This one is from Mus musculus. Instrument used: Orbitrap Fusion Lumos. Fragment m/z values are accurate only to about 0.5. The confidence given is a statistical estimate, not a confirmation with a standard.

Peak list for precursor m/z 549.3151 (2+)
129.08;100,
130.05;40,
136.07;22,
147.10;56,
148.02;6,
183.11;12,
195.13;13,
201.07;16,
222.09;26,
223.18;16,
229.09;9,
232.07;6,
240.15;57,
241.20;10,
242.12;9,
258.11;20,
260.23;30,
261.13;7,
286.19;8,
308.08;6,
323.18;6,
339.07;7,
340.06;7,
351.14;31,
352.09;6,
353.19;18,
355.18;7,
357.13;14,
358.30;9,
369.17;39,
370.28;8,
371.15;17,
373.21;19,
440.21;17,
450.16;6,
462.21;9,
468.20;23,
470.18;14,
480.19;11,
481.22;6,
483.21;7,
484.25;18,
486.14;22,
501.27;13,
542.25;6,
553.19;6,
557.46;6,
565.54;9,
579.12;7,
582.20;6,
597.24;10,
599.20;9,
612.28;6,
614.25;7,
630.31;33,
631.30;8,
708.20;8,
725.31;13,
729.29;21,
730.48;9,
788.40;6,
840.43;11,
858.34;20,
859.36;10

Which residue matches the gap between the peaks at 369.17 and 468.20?
The match is valine (V): gap 99.03, residue mass 99.07.

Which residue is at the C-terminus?
Lysine, K.

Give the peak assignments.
{"129.08": "y1-H2O", "147.10": "y1", "222.09": "b2-H2O", "240.15": "b2", "260.23": "y2", "351.14": "b3-H2O", "355.18": "y3-H2O", "369.17": "b3", "370.28": "b3+i", "373.21": "y3", "440.21": "a4", "450.16": "b4-H2O", "468.20": "b4", "484.25": "y4-NH3", "501.27": "y4", "597.24": "b5", "612.28": "y5-H2O", "630.31": "y5", "631.30": "y5+i", "708.20": "b6-NH3", "725.31": "b6", "729.29": "y6", "730.48": "y6+i", "840.43": "y7-H2O", "858.34": "y7", "859.36": "y7+i"}

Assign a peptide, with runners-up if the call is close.
- (-nh3)-QKEVEQLIK | 99%

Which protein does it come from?
Proteasome subunit alpha type-4 (Psma4, Q9R1P0), residues 230 to 238.

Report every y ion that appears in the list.
y1, y2, y3, y4, y5, y6 and y7.

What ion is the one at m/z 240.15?
mz=240.15; ion=b2; description=the first 2 residues (QK), charge 1+

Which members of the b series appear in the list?
b2, b3, b4, b5 and b6.